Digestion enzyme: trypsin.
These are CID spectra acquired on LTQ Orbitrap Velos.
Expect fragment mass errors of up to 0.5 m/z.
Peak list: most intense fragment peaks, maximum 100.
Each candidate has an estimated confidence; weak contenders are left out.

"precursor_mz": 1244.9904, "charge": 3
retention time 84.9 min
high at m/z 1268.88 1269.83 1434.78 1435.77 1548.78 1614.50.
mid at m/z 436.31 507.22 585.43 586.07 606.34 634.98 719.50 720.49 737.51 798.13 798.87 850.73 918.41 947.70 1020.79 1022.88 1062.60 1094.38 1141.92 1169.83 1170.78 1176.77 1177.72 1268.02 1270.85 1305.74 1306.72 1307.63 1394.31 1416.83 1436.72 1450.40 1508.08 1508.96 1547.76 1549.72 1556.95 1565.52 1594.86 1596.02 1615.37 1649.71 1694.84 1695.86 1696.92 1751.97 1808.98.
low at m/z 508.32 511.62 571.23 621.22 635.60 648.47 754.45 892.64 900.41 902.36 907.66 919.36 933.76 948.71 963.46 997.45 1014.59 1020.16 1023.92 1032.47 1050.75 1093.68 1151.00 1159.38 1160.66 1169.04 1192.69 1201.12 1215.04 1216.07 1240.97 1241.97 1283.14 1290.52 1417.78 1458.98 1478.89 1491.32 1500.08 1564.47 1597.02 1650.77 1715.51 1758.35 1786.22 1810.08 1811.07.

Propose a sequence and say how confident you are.
(+304.21)-K(+304.21)ITAFVPNDGC(+57.02)LNFIEENDEVLVAGFGR
Confidence: 99%

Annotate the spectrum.
436.31 = y4, 507.22 = y5, 508.32 = y5 isotope, 585.43 = b5++, 606.34 = y6, 634.98 = b6++, 719.50 = y7, 720.49 = y7 isotope, 737.51 = b1, 798.13 = b9++, 850.73 = b2, 933.76 = b3-H2O, 947.70 = y9, 948.71 = y9 isotope, 1020.16 = b13++, 1022.88 = b4, 1023.92 = b4 isotope, 1062.60 = y10, 1093.68 = b14++, 1169.83 = b5, 1170.78 = b5 isotope, 1176.77 = y11, 1177.72 = y11 isotope, 1215.04 = b16++, 1240.97 = a6, 1268.88 = b6, 1269.83 = b6 isotope, 1305.74 = y12, 1306.72 = y12 isotope, 1416.83 = y13-H2O, 1434.78 = y13, 1435.77 = y13 isotope, 1508.08 = b21++, 1547.76 = y14, 1564.47 = b22++, 1649.71 = b24++, 1694.84 = y15, 1808.98 = y16, 1810.08 = y16 isotope